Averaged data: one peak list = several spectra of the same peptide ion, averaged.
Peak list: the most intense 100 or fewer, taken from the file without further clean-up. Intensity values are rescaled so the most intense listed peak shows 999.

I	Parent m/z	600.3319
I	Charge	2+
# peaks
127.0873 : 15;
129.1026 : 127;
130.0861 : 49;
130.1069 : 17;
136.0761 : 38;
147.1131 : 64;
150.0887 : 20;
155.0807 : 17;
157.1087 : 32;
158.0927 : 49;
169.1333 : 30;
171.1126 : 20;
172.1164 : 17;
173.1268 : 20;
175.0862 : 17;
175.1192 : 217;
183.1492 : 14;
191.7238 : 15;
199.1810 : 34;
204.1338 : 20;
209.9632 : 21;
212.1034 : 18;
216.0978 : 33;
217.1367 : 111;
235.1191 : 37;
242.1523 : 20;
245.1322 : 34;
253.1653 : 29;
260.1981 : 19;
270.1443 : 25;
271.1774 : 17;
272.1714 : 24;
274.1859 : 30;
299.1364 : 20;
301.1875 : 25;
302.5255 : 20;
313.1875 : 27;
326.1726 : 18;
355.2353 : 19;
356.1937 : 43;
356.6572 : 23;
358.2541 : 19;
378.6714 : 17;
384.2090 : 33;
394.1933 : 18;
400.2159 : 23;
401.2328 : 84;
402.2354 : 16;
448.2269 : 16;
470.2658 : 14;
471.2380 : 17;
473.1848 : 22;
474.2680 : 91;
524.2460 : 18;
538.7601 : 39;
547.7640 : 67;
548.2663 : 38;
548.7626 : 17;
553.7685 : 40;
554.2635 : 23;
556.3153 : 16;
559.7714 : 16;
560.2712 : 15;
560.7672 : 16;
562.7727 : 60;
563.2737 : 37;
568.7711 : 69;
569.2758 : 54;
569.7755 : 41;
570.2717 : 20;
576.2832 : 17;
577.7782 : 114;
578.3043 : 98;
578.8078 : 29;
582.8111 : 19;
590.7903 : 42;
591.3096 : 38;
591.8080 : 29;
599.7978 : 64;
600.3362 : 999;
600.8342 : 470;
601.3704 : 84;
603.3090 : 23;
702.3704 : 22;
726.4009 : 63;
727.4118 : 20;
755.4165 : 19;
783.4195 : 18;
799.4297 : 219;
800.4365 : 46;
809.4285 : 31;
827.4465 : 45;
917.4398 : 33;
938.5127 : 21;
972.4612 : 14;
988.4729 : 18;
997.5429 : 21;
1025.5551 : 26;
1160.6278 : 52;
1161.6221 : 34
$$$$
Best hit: MLRPVETPTR [confident]
Modified residues: none; Chemical formula: C51H90N16O15S; Matched intensity: 54%; From protein: Beta-glucuronidase (uidA, P05804); Position in protein: 1-10; Organism: Escherichia coli; Stretches of unproven order: M1-L2, P8-T9
Peak assignments:
157.11 y1-H2O
158.09 y1-NH3
175.12 y1
217.14 a2
245.13 b2
326.17 PVE internal
356.19 y3-NH3
384.21 b3-NH3
400.22 y7^2+
401.23 b3
402.24 b3 isotope
474.27 y4
600.34 p^2+
600.83 p^2+ isotope
603.31 y5
702.37 y6
726.40 b6
727.41 b6 isotope
799.43 y7
800.44 y7 isotope
809.43 b7-H2O
827.45 b7
938.51 y8-NH3
997.54 a9
1025.56 b9

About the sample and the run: The sample originates from Escherichia coli. Fragmentation method: HCD.